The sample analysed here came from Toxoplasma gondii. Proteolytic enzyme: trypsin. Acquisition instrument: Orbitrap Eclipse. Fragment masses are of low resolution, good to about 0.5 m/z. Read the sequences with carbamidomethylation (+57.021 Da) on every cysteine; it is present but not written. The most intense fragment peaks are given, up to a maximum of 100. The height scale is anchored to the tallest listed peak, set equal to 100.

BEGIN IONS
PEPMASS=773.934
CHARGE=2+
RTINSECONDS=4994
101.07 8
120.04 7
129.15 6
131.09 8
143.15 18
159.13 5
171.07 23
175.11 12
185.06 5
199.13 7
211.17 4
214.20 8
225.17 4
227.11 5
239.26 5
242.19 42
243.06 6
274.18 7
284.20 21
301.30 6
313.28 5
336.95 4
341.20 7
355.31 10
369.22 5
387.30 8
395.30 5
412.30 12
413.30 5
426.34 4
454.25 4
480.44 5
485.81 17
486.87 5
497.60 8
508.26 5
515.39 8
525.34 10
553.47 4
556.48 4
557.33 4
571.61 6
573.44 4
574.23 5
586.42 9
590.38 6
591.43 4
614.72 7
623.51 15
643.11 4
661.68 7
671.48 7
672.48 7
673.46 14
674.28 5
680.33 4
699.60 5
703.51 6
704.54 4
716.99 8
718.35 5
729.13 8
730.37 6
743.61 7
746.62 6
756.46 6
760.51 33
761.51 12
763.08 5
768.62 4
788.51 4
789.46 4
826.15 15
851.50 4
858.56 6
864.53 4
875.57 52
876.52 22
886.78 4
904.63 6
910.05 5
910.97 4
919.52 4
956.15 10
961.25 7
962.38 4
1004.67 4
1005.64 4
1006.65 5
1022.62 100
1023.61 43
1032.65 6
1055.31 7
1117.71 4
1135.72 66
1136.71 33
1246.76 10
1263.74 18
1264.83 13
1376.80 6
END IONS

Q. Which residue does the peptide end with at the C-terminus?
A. Arginine, i.e. R.

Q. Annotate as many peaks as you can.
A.
175.11	y1 +R
274.18	y2 +V
387.30	y3 +L
515.39	y4 +Q
586.42	y5 +A
673.46	y6 +S
760.51	y7 +S
875.57	y8 +D
1022.62	y9 +F
1135.72	y10 +L
1263.74	y11 +Q
1376.80	y12 +L
171.07	b2 +AV
284.20	b3 +L
412.30	b4 +Q
525.34	b5 +L
672.48	b6 +F
1032.65	b10
858.56	y8-NH3
1117.71	y10-H2O
1246.76	y11-NH3
623.51	y11-H2O++
395.30	b4-NH3
143.15	a2
120.04	immonium F
674.28	y6 isotope
761.51	y7 isotope
876.52	y8 isotope
1023.61	y9 isotope
1136.71	y10 isotope
1264.83	y11 isotope

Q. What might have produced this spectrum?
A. AVLQLFDSSAQLVR - 0.99

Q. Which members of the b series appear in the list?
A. b2, b3, b4, b5, b6 and b10.

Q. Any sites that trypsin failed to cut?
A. It has none.